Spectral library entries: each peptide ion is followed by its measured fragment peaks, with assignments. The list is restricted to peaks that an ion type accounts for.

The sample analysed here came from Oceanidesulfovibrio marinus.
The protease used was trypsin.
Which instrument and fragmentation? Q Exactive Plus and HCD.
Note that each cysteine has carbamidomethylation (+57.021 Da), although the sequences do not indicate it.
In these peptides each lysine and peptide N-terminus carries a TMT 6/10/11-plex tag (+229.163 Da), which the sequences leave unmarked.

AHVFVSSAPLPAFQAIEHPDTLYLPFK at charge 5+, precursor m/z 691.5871
120.081 ; intensité 0.16 imm. F
136.076 ; intensité 0.83 imm. Y
169.097 ; intensité 0.06 internal-AP
183.149 ; intensité 0.14 internal-PL-CO
211.144 ; intensité 0.09 internal-PL
213.087 ; intensité 0.03 internal-PD
230.170 ; intensité 0.08 tag ion
269.171 ; intensité 0.06 b3²⁺
310.702 ; intensité 0.75 y3²⁺
314.134 ; intensité 0.14 internal-PDT
342.705 ; intensité 0.19 b4²⁺
367.244 ; intensité 0.06 y4²⁺
376.275 ; intensité 0.46 y1
392.239 ; intensité 0.21 b5²⁺
426.749 ; intensité 0.09 b6-H2O²⁺
435.755 ; intensité 0.10 b6²⁺
438.265 ; intensité 0.06 b2
444.224 ; intensité 0.04 internal-PAFQ
470.266 ; intensité 0.21 b7-H2O²⁺
479.272 ; intensité 0.06 b7²⁺
505.785 ; intensité 0.48 b8-H2O²⁺
514.790 ; intensité 0.13 b8²⁺
523.344 ; intensité 0.36 y2
537.335 ; intensité 0.10 b3
554.311 ; intensité 0.04 b9-H2O²⁺
563.316 ; intensité 0.09 b9²⁺
619.858 ; intensité 0.08 b10²⁺
620.397 ; intensité 1.00 y3
684.402 ; intensité 0.08 b4
703.905 ; intensité 0.03 b12²⁺
733.485 ; intensité 0.04 y4
783.472 ; intensité 0.06 b5
1010.561 ; intensité 0.07 b8-H2O
1028.572 ; intensité 0.12 b8
1238.709 ; intensité 0.07 b10
1279.681 ; intensité 0.04 b22²⁺
Estimated confidence: 0.99

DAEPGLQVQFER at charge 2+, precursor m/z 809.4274
175.119 ; intensité 0.50 y1
230.170 ; intensité 1.00 tag ion
345.197 ; intensité 0.40 b1
388.238 ; intensité 0.09 a2
416.234 ; intensité 0.18 b2
517.281 ; intensité 0.17 a3
545.277 ; intensité 0.90 b3
699.350 ; intensité 0.09 b5
800.422 ; intensité 0.09 prec-H2O²⁺
800.919 ; intensité 0.13 prec-NH3²⁺
812.435 ; intensité 0.10 b6
940.493 ; intensité 0.12 b7
1039.558 ; intensité 0.10 b8
1073.574 ; intensité 0.53 y9
1273.653 ; intensité 0.17 y11
Estimated confidence: 0.99

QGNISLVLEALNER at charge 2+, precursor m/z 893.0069
175.119 ; intensité 0.82 y1
230.170 ; intensité 1.00 tag ion
304.161 ; intensité 0.11 y2
330.233 ; intensité 0.18 a1
358.228 ; intensité 0.53 b1
401.178 ; intensité 0.16 y3-NH3
415.250 ; intensité 0.20 b2
529.292 ; intensité 0.33 b3
602.324 ; intensité 0.58 y5
614.381 ; intensité 0.18 a4
642.376 ; intensité 0.30 b4
729.406 ; intensité 0.18 b5
731.365 ; intensité 0.14 y6
842.491 ; intensité 0.29 b6
844.451 ; intensité 0.21 y7
884.001 ; intensité 0.27 prec-H2O²⁺
884.495 ; intensité 0.80 prec-NH3²⁺
941.561 ; intensité 0.39 b7
943.521 ; intensité 0.15 y8
1054.647 ; intensité 0.15 b8
1056.601 ; intensité 0.10 y9
1143.636 ; intensité 0.33 y10
1183.687 ; intensité 0.31 b9
1254.731 ; intensité 0.12 b10
1427.781 ; intensité 0.34 y13
Estimated confidence: 0.99

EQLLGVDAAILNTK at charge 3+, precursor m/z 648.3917
102.055 ; intensité 0.20 imm. E
230.170 ; intensité 0.26 tag ion
376.275 ; intensité 0.56 y1
477.323 ; intensité 0.38 y2
573.354 ; intensité 0.21 y3-H2O
574.338 ; intensité 0.19 y3-NH3
591.365 ; intensité 1.00 y3
600.354 ; intensité 0.37 b3
687.423 ; intensité 0.20 y4-NH3
704.449 ; intensité 0.56 y4
713.439 ; intensité 0.45 b4
770.459 ; intensité 0.48 b5
817.534 ; intensité 0.18 y5
984.554 ; intensité 0.19 b7
1126.630 ; intensité 0.45 b9
Estimated confidence: 0.99